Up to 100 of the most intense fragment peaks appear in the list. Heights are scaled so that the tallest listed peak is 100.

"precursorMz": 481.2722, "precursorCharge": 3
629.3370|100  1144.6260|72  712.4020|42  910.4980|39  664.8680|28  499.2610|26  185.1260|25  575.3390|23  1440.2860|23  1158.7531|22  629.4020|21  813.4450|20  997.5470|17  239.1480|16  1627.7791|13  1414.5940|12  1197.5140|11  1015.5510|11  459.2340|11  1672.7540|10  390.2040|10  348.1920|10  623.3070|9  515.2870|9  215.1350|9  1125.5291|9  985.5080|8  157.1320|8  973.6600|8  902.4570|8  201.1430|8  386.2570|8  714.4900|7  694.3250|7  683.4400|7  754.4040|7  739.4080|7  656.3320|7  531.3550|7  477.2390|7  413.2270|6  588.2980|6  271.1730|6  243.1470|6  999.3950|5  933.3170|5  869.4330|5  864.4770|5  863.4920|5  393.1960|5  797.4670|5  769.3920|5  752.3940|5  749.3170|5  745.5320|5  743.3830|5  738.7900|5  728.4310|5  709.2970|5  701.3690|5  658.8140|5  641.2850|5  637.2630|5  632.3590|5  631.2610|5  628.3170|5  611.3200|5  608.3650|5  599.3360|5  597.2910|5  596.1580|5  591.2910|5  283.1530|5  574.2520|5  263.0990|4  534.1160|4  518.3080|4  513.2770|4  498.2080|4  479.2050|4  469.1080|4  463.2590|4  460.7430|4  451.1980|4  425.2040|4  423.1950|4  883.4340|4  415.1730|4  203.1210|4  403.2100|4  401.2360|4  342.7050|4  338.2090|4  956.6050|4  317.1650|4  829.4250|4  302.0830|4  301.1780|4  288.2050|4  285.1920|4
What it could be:
1. IAIFSPTHGMVIR (confidence 99%)
Modified residues: none; Calculated mass: 1440.7911 Da; Explained intensity: 36%; Backbone bonds with an ion: 9 of 12; Source protein: CD226 antigen (CD226, Q15762); Location: 60-72; Species: Homo sapiens; Residues the ladder does not order: I3-F4, M10-V11, I12-R13
Marked peaks:
- 629.3370: y11^2+
- 712.4020: y6
- 910.4980: y8
- 664.8680: y12^2+
- 499.2610: y9^2+
- 185.1260: b2
- 575.3390: y5
- 813.4450: y7
- 997.5470: y9
- 348.1920: y6-NH3^2+
- 157.1320: a2
- 271.1730: y2-NH3
- 518.3080: y4
- 288.2050: y2

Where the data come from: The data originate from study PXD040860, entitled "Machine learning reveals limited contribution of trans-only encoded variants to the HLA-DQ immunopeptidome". Biological source: Homo sapiens. HLA-DQ affinity purification with SPVL3 antibody from cell pellets, acid elution, offline C18 RP-HPLC fractionation at pH 2 (2-min fractions), with iRT peptides added; nanoLC C18 gradient, TripleTOF 5600, positive mode IDA with CID. Conditions of this sample: run type: fraction series; strain: IHW09052; material: HLA-homozygous B lymphoblastoid cells; medium: RPMI with 15% fetal bovine serum and sodium pyruvate; extract: HLA-DQ-bound peptides (SPVL3 antibody affinity eluate); fraction: RP-HPLC fraction 22. Enzyme field: none; sample not digested. The peptides were measured on TripleTOF 5600.